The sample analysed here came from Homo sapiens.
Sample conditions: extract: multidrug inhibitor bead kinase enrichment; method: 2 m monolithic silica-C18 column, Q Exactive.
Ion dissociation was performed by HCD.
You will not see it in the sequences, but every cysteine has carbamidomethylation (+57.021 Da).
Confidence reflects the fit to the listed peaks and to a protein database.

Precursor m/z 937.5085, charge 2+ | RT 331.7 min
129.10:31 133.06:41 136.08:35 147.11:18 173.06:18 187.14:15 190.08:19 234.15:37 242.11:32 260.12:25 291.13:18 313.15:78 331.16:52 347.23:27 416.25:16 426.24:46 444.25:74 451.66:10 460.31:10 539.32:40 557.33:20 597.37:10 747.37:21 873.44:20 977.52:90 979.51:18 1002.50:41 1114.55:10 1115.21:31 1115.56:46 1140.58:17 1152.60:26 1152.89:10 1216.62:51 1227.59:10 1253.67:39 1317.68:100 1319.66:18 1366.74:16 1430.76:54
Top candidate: SATALLTTIEEM[Oxidation]HLLSK
Reliability: 0.99
Modifications: oxidation on M12; Bond coverage: 12 of 16; Source protein: Conserved oligomeric Golgi complex subunit 6 (COG6, Q9Y2V7); Protein positions: 395-411; Neutral mass: 1873.002 Da; Order not fixed by the main ion series: S1-T3, T8-I9, E11-M12
Peak annotations: 129.10 (y_1-H2O) | 147.11 (y_1) | 234.15 (y_2) | 242.11 (b_3-H2O) | 260.12 (b_3) | 313.15 (b_4-H2O) | 331.16 (b_4) | 347.23 (y_3) | 416.25 (a_5) | 426.24 (b_5-H2O) | 444.25 (b_5) | 460.31 (y_4) | 539.32 (b_6-H2O) | 557.33 (b_6) | 597.37 (y_5) | 873.44 (y_7) | 1002.50 (y_8) | 1216.62 (y_10) | 1317.68 (y_11) | 1430.76 (y_12)